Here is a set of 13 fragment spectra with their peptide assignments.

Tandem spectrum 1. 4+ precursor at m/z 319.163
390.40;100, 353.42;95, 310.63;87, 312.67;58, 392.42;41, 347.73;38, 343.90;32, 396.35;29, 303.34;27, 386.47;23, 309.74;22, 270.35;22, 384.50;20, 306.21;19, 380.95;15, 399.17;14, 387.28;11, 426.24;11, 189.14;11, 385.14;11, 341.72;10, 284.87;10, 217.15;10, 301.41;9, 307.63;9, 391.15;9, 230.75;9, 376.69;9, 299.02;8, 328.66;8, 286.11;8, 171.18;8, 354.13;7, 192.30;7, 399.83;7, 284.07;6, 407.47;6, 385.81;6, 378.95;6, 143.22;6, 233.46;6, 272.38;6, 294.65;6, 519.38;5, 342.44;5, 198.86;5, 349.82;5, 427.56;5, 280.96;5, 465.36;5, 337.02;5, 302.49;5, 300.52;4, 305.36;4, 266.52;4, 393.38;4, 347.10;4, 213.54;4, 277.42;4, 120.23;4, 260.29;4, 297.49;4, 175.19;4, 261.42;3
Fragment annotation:
- y1 +R, 175.19
- y3 +NH, 426.24
- y4²⁺ +I, 270.35
- y5²⁺ +F, 343.90
- y7³⁺ +DQ, 310.63
- y8³⁺ +K, 353.42
- b2 +SE, 217.15
- b4²⁺ +KD, 230.75
- a2, 189.14
- Imm-F, 120.23
Assignment: SEKDQFINHR (0.99)

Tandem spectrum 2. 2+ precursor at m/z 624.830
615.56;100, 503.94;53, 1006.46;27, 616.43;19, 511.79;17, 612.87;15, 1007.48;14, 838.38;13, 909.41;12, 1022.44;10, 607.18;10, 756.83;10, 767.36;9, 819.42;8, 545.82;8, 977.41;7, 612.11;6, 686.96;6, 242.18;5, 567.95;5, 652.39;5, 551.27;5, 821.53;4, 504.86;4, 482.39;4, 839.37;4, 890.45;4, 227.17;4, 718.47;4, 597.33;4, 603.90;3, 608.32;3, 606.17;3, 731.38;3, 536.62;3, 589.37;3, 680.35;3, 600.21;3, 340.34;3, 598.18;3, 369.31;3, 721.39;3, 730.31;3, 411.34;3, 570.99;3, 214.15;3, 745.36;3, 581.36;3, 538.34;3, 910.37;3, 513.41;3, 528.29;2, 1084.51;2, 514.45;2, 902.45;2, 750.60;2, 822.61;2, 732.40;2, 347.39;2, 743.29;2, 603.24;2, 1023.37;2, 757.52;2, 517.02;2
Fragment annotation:
- y4, 538.34
- y5 +N, 652.39
- y6 +D, 767.36
- y7 +A, 838.38
- y8 +A, 909.41
- y9 +L, 1022.44
- y9²⁺, 511.79
- b2 +LL, 227.17
- b3 +L, 340.34
- b4 +A, 411.34
- b5 +A, 482.39
- b6 +D, 597.33
- parent-H2O²⁺, 615.56
- y7 13C, 839.37
- y8 13C, 910.37
- y9 13C, 1023.37
Assignment: LLLAADNSFER (0.99)

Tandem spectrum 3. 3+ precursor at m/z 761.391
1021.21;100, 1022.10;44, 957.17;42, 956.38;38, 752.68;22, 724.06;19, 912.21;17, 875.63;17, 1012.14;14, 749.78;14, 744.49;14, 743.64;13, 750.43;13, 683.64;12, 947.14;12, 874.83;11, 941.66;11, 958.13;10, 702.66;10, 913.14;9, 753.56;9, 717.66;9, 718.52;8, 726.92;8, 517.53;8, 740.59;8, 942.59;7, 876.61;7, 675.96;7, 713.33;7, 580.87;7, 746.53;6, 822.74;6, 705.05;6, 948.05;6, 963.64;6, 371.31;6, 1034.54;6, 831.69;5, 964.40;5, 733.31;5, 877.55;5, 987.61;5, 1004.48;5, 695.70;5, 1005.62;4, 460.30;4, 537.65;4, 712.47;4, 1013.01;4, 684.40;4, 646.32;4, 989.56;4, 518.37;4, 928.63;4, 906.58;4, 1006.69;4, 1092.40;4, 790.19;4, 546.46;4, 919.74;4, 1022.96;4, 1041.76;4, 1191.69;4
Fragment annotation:
- y4, 460.30
- y9, 1034.54
- y18²⁺, 956.38
- y20²⁺ +AV, 1041.76
- b4, 371.31
- b12, 1191.69
- b18²⁺, 912.21
Assignment: TVAVGPNPDLVQGPMFQASPTR (0.90)

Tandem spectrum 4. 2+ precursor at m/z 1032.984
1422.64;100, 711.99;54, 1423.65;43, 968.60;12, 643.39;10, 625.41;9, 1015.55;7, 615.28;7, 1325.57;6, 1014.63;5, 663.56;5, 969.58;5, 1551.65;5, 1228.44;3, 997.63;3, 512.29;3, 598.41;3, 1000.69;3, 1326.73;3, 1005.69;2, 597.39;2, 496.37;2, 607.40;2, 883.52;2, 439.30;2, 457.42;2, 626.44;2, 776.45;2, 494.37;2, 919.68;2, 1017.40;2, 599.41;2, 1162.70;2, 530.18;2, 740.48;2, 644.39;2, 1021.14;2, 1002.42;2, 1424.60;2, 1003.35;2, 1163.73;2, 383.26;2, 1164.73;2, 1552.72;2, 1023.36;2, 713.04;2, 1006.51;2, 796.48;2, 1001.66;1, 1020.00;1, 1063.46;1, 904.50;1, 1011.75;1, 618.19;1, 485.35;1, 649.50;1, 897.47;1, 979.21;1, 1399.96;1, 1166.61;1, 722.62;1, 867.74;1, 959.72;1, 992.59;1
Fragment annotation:
- y9, 1228.44
- y10 +P, 1325.57
- y10²⁺, 663.56
- y11 +P, 1422.64
- y11²⁺, 711.99
- y12 +E, 1551.65
- y14²⁺ +TL, 883.52
- b5, 643.39
- b4-H2O, 496.37
- b5-H2O, 625.41
- b5-H2O 13C, 626.44
- b5 13C, 644.39
- y10 13C, 1326.73
- y11 13C, 1423.65
- y12 13C, 1552.72
Assignment: LWTLEPPPEC[Carbamidomethyl]YFQC[Carbamidomethyl]PK (0.90)

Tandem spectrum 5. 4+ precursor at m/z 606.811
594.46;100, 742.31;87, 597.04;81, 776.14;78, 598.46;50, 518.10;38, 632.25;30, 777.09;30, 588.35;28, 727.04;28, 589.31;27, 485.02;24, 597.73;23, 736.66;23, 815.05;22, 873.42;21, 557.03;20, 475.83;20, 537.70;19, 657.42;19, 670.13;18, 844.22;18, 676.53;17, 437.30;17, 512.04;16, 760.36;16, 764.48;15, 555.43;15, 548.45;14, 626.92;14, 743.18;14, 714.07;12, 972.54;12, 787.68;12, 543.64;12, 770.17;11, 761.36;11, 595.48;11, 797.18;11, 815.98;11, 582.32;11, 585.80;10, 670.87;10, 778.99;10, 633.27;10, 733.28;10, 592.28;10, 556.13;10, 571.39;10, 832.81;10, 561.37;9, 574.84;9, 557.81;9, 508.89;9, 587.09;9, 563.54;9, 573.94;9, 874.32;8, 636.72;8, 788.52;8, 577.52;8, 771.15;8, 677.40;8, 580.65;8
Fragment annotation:
- y4, 518.10
- y5 +N, 632.25
- y6 +Q, 760.36
- y7 +I, 873.42
- y8 +V, 972.54
- y16³⁺, 594.46
- y20³⁺, 742.31
- b14²⁺, 727.04
- b17³⁺ +VIQ, 598.46
- y21³⁺ or b15²⁺, 776.14
- y5 13C, 633.27
- y7 13C, 874.32
Assignment: VTAEDKGTGTKNHIVIQNDNNR (0.90)

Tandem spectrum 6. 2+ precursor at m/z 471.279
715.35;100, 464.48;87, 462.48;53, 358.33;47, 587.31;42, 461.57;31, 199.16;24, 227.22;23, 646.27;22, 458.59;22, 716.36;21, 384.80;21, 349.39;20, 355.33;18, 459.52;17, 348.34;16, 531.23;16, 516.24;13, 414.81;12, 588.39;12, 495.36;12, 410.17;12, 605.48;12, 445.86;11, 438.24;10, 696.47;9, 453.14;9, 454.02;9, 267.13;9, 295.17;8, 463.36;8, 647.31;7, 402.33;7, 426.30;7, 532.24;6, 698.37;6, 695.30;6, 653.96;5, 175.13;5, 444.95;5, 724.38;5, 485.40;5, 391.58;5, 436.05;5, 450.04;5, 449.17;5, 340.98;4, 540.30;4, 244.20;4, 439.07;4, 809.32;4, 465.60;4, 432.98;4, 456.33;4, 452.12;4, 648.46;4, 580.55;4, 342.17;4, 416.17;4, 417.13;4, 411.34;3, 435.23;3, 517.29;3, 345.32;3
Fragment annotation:
- y1 +R, 175.13
- y3 +GI, 345.32
- y4 +G, 402.33
- y5 +N, 516.24
- y6 +A, 587.31
- y7 +Q, 715.35
- y7²⁺, 358.33
- y8²⁺ +I, 414.81
- b2 +II, 227.22
- b3 +Q, 355.33
- b4 +A, 426.30
- b5 +N, 540.30
- y7-NH3, 698.37
- a2, 199.16
- parent-H2O²⁺, 462.48
- y5 13C, 517.29
- y6 13C, 588.39
- y7 13C, 716.36
Assignment: IIQANGGIR (0.99)

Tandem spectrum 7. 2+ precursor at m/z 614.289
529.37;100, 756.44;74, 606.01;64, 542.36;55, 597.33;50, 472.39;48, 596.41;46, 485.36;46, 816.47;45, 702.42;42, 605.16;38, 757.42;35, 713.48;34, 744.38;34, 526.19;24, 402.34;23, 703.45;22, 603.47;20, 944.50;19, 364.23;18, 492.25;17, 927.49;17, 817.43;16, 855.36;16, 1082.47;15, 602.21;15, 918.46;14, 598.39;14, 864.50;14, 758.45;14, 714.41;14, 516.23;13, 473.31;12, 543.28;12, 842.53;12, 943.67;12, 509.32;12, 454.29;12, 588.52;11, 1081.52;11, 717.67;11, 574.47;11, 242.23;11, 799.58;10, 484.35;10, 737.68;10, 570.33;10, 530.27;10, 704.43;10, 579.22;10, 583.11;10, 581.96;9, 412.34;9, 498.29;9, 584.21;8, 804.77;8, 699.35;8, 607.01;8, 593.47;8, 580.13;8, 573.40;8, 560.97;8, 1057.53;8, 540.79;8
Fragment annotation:
- y4, 570.33
- y5 +E, 699.35
- y6 +G, 756.44
- y7 +V, 855.36
- y9²⁺ +PM, 542.36
- b3 +SGP, 242.23
- b5 +MV, 472.39
- b6 +G, 529.37
- b9 +ELM[Oxidation], 918.46
- b10 +Y, 1081.52
- b5-H2O, 454.29
- parent-H2O²⁺, 605.16
- b5 13C, 473.31
- b6 13C, 530.27
- y6 13C, 757.42
Assignment: SGPMVGELM[Oxidation]YK (0.99)

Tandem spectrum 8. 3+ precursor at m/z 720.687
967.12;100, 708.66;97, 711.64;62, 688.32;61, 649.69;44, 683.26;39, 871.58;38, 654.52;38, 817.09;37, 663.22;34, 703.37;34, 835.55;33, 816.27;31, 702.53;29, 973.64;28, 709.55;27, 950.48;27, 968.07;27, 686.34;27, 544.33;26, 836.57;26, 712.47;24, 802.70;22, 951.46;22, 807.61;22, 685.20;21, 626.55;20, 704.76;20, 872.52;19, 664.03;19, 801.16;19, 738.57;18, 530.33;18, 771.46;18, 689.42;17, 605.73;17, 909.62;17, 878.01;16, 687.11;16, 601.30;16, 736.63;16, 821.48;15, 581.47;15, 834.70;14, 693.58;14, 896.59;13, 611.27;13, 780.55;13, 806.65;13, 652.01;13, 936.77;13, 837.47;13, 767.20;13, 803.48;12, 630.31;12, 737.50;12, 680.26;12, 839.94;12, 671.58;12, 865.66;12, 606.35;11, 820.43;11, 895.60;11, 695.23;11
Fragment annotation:
- y5, 530.33
- y6 +A, 601.30
- y7 +S, 688.32
- y8 +F, 835.55
- y9 +D, 950.48
- y14²⁺, 738.57
- y16²⁺ +HE, 871.58
- y18²⁺ +GF, 973.64
- y18³⁺, 649.69
- y19³⁺ +T, 683.26
- b6, 685.20
- b12²⁺, 663.22
- b14²⁺ +FS, 780.55
- b15²⁺ +A, 816.27
- y10²⁺ or b15³⁺, 544.33
- y7 13C, 689.42
Assignment: LTGFHETSSIHDFSAGIANR (0.99)

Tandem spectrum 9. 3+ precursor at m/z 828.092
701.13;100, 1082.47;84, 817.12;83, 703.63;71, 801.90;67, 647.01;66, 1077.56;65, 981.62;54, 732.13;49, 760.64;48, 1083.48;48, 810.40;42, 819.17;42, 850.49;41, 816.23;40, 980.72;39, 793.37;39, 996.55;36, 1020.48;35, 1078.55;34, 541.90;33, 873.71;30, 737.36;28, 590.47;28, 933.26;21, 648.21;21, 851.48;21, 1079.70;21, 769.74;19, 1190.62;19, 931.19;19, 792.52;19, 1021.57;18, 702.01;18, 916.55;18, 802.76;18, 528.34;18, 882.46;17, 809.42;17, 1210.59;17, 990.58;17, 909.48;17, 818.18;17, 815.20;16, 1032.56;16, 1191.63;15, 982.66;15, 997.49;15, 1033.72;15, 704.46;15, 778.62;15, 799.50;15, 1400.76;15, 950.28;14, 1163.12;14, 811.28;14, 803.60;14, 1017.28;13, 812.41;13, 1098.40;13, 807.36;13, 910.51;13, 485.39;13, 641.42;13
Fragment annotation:
- y7, 737.36
- y8 +I, 850.49
- y10 +GI, 1020.48
- y11 +G, 1077.56
- y12 +I, 1190.62
- y14 +PI, 1400.76
- y14²⁺, 701.13
- b8²⁺, 485.39
- b9 +I, 1082.47
- b9²⁺, 541.90
- b10²⁺ +P, 590.47
- b11²⁺ +I, 647.01
- b12²⁺ +I, 703.63
- b13²⁺ +G, 732.13
- b14²⁺ +G, 760.64
- b15²⁺ +I, 817.12
- b16²⁺ +I, 873.71
- b17²⁺ +D, 931.19
- b18²⁺ +T, 981.62
- y8 13C, 851.48
- y10 13C, 1021.57
- y11 13C, 1078.55
- b9 13C, 1083.48
- y12 13C, 1191.63
Assignment: HYFHPDDGIPIIGGIIDTTTTAK (0.99)

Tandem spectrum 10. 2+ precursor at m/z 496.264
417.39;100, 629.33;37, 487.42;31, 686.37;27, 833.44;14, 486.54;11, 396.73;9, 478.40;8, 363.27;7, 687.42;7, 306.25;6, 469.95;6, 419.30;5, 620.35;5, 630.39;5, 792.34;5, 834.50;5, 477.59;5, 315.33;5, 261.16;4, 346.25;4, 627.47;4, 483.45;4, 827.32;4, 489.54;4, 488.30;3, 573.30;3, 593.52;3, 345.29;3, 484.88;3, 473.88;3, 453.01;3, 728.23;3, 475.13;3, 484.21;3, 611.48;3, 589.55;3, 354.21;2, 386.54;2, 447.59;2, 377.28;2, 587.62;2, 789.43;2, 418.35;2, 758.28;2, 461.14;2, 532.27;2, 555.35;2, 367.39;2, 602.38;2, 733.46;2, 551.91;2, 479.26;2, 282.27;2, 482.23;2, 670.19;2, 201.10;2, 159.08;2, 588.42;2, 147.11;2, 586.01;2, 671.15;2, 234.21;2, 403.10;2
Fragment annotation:
- y4, 419.30
- y6 +PL, 629.33
- y7 +G, 686.37
- y8 +F, 833.44
- y8²⁺, 417.39
- b3 +SAF, 306.25
- b4 +G, 363.27
- b6 +PL, 573.30
- y6-H2O, 611.48
- b9-H2O, 827.32
- parent-H2O²⁺, 487.42
- y7 13C, 687.42
- y8 13C, 834.50
Assignment: SAFGPLGQSK (0.99)

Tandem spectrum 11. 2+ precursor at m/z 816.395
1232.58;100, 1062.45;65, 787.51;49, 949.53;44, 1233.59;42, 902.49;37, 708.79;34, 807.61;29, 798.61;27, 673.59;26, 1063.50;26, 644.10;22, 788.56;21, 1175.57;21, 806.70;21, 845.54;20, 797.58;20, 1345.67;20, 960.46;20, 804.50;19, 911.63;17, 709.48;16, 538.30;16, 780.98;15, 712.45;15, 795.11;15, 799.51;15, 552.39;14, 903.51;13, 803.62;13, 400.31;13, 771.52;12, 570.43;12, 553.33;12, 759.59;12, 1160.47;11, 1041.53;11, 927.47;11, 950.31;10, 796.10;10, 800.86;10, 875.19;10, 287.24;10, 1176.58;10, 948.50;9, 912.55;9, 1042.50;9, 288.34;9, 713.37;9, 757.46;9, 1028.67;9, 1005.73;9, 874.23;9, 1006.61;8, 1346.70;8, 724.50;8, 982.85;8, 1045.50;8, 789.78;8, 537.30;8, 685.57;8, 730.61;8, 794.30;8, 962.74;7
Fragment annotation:
- y6, 787.51
- y7 +D, 902.49
- y8 +C[Carbamidomethyl], 1062.45
- y9 +L, 1175.57
- y10 +G, 1232.58
- y11 +I, 1345.67
- y11²⁺, 673.59
- y12²⁺ +A, 708.79
- y13²⁺ +T, 759.59
- b3 +NTA, 287.24
- b4 +I, 400.31
- b6 +GL, 570.43
- b8 +C[Carbamidomethyl]D, 845.54
- y8-NH3, 1045.50
- b6-H2O, 552.39
- b7-H2O, 712.45
- parent-H2O²⁺, 807.61
- y6 13C, 788.56
- y7 13C, 903.51
- y8 13C, 1063.50
- y9 13C, 1176.58
- y10 13C, 1233.59
- y11 13C, 1346.70
Assignment: NTAIGLC[Carbamidomethyl]DPWTDLR (0.99)

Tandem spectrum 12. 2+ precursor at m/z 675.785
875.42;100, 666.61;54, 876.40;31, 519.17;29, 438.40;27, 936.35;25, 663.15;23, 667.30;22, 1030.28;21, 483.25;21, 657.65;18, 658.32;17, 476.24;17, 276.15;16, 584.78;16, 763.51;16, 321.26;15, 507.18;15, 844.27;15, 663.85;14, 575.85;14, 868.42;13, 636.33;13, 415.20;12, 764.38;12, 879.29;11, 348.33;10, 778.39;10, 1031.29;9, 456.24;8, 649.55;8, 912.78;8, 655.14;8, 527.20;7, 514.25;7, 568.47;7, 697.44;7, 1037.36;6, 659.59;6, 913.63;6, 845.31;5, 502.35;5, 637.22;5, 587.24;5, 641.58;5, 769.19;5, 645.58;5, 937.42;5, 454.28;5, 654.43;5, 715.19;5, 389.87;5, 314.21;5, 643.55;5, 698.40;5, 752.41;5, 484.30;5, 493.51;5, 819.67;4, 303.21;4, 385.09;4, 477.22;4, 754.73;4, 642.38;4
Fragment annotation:
- y3 +SSK, 321.26
- y4 +W, 507.18
- y5 +E, 636.33
- y6 +Q, 764.38
- y7 +D, 879.29
- y8 +G, 936.35
- y9 +T, 1037.36
- y9²⁺, 519.17
- y10²⁺ +M, 584.78
- b3 +[Gln->pyro-Glu]-QAM, 314.21
- b4 +T, 415.20
- b6 +GD, 587.24
- b7 +Q, 715.19
- b8 +E, 844.27
- b9 +W, 1030.28
- y3-H2O, 303.21
- y10-H2O²⁺, 575.85
- b5-H2O, 454.28
- parent-H2O²⁺, 666.61
- y5 13C, 637.22
- b8 13C, 845.31
- y8 13C, 937.42
- b9 13C, 1031.29
Assignment: [Gln->pyro-Glu]-QAMTGDQEWSSK (0.99)

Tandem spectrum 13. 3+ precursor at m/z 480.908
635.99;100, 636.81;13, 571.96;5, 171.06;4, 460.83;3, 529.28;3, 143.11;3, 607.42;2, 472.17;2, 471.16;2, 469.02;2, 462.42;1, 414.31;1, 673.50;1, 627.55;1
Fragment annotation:
- y10²⁺, 571.96
- y12²⁺ +GA, 635.99
- b2 +AV, 171.06
- b5 +GAD, 414.31
- a2, 143.11
Assignment: AVGADEDLAHSSIR (0.90)

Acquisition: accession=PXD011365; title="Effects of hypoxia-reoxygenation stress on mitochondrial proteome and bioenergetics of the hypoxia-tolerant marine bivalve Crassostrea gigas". The sample under study is from Magallana gigas. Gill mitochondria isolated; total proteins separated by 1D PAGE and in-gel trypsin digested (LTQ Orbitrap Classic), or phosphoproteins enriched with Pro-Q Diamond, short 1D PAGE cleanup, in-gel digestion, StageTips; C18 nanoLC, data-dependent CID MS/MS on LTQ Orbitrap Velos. Enzymatic digestion was performed using trypsin. Fragment m/z values are accurate only to about 0.5.